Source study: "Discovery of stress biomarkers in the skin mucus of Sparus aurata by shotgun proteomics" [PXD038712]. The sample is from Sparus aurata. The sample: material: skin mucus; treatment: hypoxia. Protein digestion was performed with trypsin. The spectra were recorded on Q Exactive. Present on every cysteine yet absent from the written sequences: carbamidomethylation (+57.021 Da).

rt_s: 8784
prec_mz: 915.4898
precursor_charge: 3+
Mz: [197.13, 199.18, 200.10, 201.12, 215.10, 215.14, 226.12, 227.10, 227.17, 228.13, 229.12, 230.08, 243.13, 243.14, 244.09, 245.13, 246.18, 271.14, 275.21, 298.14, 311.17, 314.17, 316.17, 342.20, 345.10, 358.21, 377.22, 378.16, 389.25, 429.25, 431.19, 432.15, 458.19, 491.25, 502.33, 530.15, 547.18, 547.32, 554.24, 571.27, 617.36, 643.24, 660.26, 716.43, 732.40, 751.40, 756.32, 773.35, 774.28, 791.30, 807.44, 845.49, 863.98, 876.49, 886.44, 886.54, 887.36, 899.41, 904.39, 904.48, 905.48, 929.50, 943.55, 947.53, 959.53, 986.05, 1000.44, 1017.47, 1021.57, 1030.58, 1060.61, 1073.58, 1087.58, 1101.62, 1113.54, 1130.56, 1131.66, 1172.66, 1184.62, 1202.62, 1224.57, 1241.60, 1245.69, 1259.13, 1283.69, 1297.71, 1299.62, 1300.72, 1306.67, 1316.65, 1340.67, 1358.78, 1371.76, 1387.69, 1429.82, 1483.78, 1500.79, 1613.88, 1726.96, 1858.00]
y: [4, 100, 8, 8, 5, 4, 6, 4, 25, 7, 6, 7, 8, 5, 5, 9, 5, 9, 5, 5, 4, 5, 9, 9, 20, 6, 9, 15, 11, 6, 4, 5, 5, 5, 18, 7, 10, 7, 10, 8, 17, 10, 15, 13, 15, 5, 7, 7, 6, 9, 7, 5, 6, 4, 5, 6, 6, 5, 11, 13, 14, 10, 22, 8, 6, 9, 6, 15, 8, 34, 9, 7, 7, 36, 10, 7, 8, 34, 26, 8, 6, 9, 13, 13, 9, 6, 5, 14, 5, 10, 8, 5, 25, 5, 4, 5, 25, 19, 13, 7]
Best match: LIDNDMALMLLEAQAASGGIVDLNKK selected as M+1
Confidence in the match: 0.90
Modified residues: none
Share of listed intensity explained: 66%
Backbone bonds with an ion: 21 of 25
Fragment assignments: y2 at 275.21, y3 at 389.25, y4 at 502.33, y5 at 617.36, y6 at 716.43, y8 at 886.54, y9 at 943.55, y10 at 1030.58, y11 at 1101.62, y12 at 1172.66, y13 at 1300.72, y14 at 1371.76, y15 at 1500.79, y16 at 1613.88, y16(2+) at 807.44, y17 at 1726.96, y17(2+) at 863.98, y18 at 1858.00, y18(2+) at 929.50, y19(2+) at 986.05, y20(2+) at 1021.57, y24(2+) at 1259.13, b2 at 227.17, b3 at 342.20, b5 at 571.27, b7 at 773.35, b8 at 886.44, b9 at 1017.47, b10 at 1130.56, y13-NH3 at 1283.69, y15-NH3 at 1483.78, y25-H2O(2+) at 1306.67, b5-NH3 at 554.24, b7-NH3 at 756.32, b9-NH3 at 1000.44, a2 at 199.18, internal-AQ at 200.10, internal-ID-CO at 201.12, internal-VD at 215.10, internal-LE-CO at 215.14, internal-LN at 228.13, internal-ID at 229.12, internal-DN at 230.08, internal-LE at 243.13, internal-NK at 243.14, internal-LM at 245.13, internal-AQA at 271.14, internal-LEA at 314.17, internal-MAL at 316.17, internal-DND at 345.10, internal-LML at 358.21, internal-ALML at 429.25, internal-DMAL at 431.19, internal-NDMA at 432.15, internal-IDND at 458.19